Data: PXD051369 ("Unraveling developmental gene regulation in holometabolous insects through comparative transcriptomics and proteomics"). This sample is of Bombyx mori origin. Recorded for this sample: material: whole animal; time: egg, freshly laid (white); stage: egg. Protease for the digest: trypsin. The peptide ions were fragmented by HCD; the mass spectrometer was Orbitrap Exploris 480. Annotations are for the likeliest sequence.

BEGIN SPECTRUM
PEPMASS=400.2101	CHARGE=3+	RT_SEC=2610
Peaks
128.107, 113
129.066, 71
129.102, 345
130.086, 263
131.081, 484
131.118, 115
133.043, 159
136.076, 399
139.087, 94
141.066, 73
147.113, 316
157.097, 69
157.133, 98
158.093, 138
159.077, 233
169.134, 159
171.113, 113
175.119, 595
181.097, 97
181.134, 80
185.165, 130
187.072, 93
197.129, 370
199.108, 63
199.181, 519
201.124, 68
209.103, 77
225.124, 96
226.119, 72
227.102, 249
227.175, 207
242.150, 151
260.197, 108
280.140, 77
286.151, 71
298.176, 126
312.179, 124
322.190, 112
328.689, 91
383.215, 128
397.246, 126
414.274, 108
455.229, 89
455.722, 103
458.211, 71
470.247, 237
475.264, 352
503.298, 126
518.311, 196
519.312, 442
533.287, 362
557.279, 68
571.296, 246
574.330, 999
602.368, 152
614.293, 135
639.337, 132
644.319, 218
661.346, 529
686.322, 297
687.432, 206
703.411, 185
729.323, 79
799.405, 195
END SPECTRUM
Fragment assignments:
175.119 y1 +R
312.179 y2 +H
383.215 y3 +A
470.247 y4 +S
571.296 y5 +T
286.151 y5^2
686.322 y6 +D
799.405 y7 +L
159.077 b2 +SA
158.093 y1-17
455.229 y8-18^2
455.722 y8-17^2
141.066 b2-18
131.081 a2
Ranking:
- SALQLDTSAHR (0.99)
Modified residues: none
Mass error: -1.4 ppm
Intensity explained: 24%
Backbone bonds with an ion: 8 of 10
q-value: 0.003
Precursor neutral mass: 1197.608 Da
Termini: one end was not made by the enzyme
Order not shown by the fragments: S1-A2, L3-Q4